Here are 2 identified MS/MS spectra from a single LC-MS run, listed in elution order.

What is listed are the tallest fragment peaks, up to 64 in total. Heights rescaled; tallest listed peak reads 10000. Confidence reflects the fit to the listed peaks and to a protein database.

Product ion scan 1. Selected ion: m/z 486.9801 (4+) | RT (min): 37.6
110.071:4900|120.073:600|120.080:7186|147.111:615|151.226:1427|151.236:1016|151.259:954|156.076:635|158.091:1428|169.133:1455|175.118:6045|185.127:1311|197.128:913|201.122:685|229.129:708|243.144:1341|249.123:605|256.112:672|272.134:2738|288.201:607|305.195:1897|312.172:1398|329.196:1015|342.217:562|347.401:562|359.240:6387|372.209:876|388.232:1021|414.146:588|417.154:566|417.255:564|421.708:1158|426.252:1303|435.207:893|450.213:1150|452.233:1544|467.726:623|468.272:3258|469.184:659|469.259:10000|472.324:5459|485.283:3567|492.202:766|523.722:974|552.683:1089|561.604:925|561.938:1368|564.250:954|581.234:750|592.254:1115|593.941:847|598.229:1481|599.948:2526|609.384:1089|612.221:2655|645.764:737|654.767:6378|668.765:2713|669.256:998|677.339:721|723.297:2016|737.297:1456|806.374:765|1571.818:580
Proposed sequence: FDAEQAHGANSGIHIALR with a calcium ion in place of two protons (+37.947 Da); the site is not settled (90%)
Measured neutral mass: 1943.891 Da
Annotation:
ion	m/z
y1	175.12
y2	288.20
y3	359.24
y4	472.32
y5	609.38
y5^2+	305.20
y15^2+	806.37
y16^3+	561.60
y17^3+	599.95
y17^4+	450.21
b12^2+	612.22
b13^2+	668.77
b14^2+	737.30
y1-NH3	158.09
y3-NH3	342.22
internal-IA	185.13
H immonium	110.07
F immonium	120.08
y16^3+ isotope	561.94

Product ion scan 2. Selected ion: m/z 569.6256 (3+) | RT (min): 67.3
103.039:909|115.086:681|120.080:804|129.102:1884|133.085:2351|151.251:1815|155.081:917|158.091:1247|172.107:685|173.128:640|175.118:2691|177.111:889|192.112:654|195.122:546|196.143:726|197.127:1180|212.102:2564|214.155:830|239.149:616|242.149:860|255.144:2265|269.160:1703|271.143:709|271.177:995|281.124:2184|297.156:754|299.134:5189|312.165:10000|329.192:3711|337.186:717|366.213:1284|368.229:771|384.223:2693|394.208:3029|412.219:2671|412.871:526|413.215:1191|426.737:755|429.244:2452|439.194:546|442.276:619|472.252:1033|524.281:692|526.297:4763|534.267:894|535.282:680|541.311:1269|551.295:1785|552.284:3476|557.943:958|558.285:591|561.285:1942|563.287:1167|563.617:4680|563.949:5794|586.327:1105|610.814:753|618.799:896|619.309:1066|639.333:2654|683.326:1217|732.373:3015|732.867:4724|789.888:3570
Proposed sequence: KDWGVPGDLFGALPGR and a sodium ion in place of a proton (+21.982 Da), position not fixed by the fragments (90%)
Measured neutral mass: 1705.855 Da
Annotation:
ion	m/z
y1	175.12
y3	329.19
y4	442.28
y11^2+	561.29
y12^2+	610.81
y13^2+	639.33
y14^2+	732.37
y15^2+	789.89
b8^2+	439.19
y1-NH3	158.09
y3-NH3	312.17
y11-H2O^2+	552.28
parent-H2O^3+	563.62
parent-NH3^3+	563.95
internal-GAL	242.15
F immonium	120.08

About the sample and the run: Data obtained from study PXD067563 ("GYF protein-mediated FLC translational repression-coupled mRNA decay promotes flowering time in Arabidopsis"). Sample source (organism): Arabidopsis thaliana. Recorded for this sample: material: seedlings; time: 1 week old; genotype: gyf-1 complemented with pGYF1-GYF1-GFP; treatment: GFP-Trap pull-down; extract: GFP-Trap immunoprecipitate, on-bead digest. Digestion was done with trypsin. MS/MS on Orbitrap Eclipse, fragmentation by HCD.